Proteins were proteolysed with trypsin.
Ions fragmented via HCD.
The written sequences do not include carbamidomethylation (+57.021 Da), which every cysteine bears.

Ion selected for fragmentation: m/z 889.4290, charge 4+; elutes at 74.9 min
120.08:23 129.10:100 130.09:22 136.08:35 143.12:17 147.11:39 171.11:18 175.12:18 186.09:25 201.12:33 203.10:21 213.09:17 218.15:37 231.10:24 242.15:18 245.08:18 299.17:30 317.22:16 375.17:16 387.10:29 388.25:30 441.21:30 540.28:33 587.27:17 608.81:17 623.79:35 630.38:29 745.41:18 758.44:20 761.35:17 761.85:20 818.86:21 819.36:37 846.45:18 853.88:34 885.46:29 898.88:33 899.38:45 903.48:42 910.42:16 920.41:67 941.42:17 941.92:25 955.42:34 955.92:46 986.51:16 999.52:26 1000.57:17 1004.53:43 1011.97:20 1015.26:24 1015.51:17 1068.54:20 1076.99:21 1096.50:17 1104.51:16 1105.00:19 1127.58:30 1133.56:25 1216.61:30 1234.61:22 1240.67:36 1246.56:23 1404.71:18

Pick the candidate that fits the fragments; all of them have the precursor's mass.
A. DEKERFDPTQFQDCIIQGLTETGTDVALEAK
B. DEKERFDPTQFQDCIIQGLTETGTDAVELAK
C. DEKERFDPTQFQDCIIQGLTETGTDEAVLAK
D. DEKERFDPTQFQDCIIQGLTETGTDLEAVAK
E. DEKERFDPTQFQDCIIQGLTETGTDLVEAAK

Candidate D, DEKERFDPTQFQDCIIQGLTETGTDLEAVAK. Ion types: b and y; matched: 20 for A, 20 for B, 20 for C, 22 for D and 20 for E.

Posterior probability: 99%
What each peak is: y1 at 147.11, y2 at 218.15, y3 at 317.22, y4 at 388.25, y6 at 630.38, y7 at 745.41, y8 at 846.45, y9 at 903.48, y10 at 1004.53, y11 at 1133.56, y12 at 1234.61, y14 at 1404.71, b2 at 245.08, b7 at 920.41, b10 at 1246.56, b10 2+ at 623.79, b12 2+ at 761.35, b13 2+ at 818.86, b14 2+ at 898.88, b15 2+ at 955.42, b16 2+ at 1011.97, b18 2+ at 1104.51, y1-H2O at 129.10, y1-NH3 at 130.09, y2-NH3 at 201.12, y9-H2O at 885.46, y10-H2O at 986.51, y12-H2O at 1216.61, y12-H2O 2+ at 608.81, internal-GL-CO at 143.12, internal-GL at 171.11, internal-QG at 186.09, internal-TE-CO at 203.10, internal-DP at 213.09, internal-TE at 231.10, internal-IQ at 242.15, internal-IQG at 299.17, F immonium at 120.08, b12 2+ 13C at 761.85, b13 2+ 13C at 819.36, b14 2+ 13C at 899.38, b15 2+ 13C at 955.92